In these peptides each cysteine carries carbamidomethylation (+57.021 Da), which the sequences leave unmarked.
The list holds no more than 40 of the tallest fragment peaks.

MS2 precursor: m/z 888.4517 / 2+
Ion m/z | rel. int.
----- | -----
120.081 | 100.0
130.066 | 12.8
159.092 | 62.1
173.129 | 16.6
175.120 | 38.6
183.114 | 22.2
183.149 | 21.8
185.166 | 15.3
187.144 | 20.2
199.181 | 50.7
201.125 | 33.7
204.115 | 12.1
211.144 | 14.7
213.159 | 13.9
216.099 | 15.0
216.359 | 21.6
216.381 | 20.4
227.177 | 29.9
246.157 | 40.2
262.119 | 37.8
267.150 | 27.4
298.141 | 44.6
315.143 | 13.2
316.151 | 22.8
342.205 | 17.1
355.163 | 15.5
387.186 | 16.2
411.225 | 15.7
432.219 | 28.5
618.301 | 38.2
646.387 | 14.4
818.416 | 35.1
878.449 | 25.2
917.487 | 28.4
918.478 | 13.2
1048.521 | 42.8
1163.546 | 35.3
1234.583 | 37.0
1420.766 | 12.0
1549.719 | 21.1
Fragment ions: 175.120 = y1 | 246.157 = y2 | 432.219 = y4 | 618.301 = y5 | 818.416 = y7 | 917.487 = y8 | 1048.521 = y9 | 1163.546 = y10 | 1234.583 = y11 | 1549.719 = y14 | 227.177 = b2 | 342.205 = b3 | 411.225 = b4-H2O | 199.181 = a2 | 173.129 = int SL-CO | 183.114 = int SL-H2O | 201.125 = int SL | 298.141 = int LDS-H2O | 316.151 = int LDS | 387.186 = int DSLA | 159.092 = imm W
Matches: {"LLDSLADMVTVWGEAR": 0.99}
Monoisotopic mass: 1774.8924 Da | Share of listed intensity explained: 61% | Organism: Proteus mirabilis

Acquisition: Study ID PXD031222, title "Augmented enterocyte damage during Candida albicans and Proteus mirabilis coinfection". Species listed for the study: Candida albicans and Proteus mirabilis HI4320. Proteolysis: trypsin. Acquisition was done on Q Exactive HF.